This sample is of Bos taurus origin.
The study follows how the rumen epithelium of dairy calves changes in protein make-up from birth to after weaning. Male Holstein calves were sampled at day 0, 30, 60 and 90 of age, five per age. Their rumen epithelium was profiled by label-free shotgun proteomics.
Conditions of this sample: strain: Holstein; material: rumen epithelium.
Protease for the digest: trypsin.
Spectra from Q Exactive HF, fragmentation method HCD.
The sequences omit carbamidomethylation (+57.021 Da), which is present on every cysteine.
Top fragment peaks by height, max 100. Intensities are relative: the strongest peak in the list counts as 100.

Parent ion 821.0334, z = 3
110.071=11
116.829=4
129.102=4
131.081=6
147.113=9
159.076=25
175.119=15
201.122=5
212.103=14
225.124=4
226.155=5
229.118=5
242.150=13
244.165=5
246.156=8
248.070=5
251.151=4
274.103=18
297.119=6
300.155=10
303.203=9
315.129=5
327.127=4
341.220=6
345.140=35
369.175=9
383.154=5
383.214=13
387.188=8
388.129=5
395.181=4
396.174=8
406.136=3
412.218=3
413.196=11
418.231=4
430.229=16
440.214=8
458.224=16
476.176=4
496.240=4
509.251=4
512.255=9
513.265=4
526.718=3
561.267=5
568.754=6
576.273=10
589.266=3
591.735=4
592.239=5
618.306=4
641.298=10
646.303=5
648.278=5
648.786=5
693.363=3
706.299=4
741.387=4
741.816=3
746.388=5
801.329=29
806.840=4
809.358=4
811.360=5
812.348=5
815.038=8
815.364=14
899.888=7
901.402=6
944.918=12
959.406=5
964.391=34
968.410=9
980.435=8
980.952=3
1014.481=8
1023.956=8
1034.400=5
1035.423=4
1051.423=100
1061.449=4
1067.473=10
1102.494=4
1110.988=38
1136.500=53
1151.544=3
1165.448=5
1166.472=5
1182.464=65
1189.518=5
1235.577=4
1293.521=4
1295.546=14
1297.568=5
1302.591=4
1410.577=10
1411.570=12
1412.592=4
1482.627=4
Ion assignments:
m/z 147.113: y1
m/z 303.203: y3
m/z 418.231: y4
m/z 741.387: y7
m/z 1014.481: y10
m/z 1151.544: y11
m/z 576.273: y11++
m/z 806.840: y16++
m/z 899.888: y17++
m/z 968.410: y18++
m/z 413.196: b3
m/z 129.102: y1-H2O
m/z 959.406: y18-H2O++
m/z 395.181: b3-H2O
m/z 396.174: b3-NH3
m/z 509.251: b4-NH3
m/z 646.303: b5-NH3
m/z 589.266: b10-H2O++
m/z 1293.521: b11-NH3
m/z 964.391: b17-NH3++
m/z 815.038: precursor-H2O+++
m/z 815.364: precursor-NH3+++
m/z 110.071: Imm-H
Candidate: QFHLHWGSSDDHGSEHSVDGVK
Confidence: fairly confident
Modifications: none | Intensity explained: 19% | Backbone bonds with an ion: 10 of 21 | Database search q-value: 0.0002 | Observed mass: 2460.078 Da | Order not shown by the fragments: Q1-H3, G7-D11, G13-E15, H16-V18, G20-V21